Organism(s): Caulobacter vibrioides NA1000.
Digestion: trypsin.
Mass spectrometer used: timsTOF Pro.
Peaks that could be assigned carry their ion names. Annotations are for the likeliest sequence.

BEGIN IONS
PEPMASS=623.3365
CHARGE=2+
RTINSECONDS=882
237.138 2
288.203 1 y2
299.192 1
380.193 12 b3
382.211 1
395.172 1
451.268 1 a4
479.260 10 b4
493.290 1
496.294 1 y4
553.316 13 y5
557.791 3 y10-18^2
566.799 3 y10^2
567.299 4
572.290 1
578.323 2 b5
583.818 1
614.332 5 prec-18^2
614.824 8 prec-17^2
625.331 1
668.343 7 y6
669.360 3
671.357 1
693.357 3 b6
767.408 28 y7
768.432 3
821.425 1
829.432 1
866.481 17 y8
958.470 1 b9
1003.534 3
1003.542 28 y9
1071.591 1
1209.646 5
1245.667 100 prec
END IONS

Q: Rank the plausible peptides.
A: {"LEHVVDGHALR": "near certain, 99%"}

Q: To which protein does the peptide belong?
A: Bifunctional uridylyltransferase/uridylyl-removing enzyme (glnD, B8GWX0), residues 10 to 20.